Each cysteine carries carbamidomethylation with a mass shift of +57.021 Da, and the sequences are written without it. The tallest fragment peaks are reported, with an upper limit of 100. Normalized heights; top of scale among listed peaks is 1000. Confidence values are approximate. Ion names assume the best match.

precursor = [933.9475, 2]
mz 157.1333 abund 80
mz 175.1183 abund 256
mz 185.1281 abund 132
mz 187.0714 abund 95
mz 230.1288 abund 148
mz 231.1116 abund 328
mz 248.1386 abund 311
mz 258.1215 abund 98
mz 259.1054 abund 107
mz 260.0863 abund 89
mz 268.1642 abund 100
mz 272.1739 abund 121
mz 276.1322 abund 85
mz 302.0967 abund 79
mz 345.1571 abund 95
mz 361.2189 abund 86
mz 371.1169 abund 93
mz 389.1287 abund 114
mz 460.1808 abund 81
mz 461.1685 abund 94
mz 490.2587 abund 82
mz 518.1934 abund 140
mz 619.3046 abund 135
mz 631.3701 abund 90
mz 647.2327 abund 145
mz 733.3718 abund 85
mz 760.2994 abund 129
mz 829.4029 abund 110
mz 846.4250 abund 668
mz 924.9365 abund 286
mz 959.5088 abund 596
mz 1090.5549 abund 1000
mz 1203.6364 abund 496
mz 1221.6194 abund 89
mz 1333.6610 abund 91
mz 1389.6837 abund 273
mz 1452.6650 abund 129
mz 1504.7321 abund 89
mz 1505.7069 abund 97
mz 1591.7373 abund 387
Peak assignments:
175.1183	y1 +R
361.2189	y3 +SV
490.2587	y4 +E
619.3046	y5 +E
846.4250	y7 +NI
959.5088	y8 +I
1090.5549	y9 +M
1203.6364	y10 +I
1389.6837	y12 +GE
1504.7321	y13 +D
1591.7373	y14 +S
276.1322	b2 +QF
829.4029	y7-NH3
258.1215	b2-H2O
259.1054	b2-NH3
345.1571	b3-H2O
460.1808	b4-H2O
461.1685	b4-NH3
518.1934	b5-NH3
647.2327	b6-NH3
760.2994	b7-NH3
248.1386	a2
924.9365	precursor-H2O^2+
187.0714	int(GE)
260.0863	int(SDG)
302.0967	int(DGE)
389.1287	int(SDGE)
What it could be:
1) QFSDGEIMINIEESVR - high
Modifications: none
Molecular formula: C79H127N21O29S
Mass error: -1.3 ppm
Source protein: Putative ribose-phosphate pyrophosphokinase 2 (prs2, Q8DU94)
Position in protein: 40-55
Precursor neutral mass: 1865.880 Da
Residues the ladder does not order: Q1-F2, G5-E6, N10-I11, S14-V15

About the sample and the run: The specimen is from Streptococcus mutans serotype C. The sample: material: cytoplasmic membrane; medium: Terleckyj defined medium; genotype: sfp deletion. Digest: trypsin. The mass spectrometer used for acquisition was Q Exactive HF.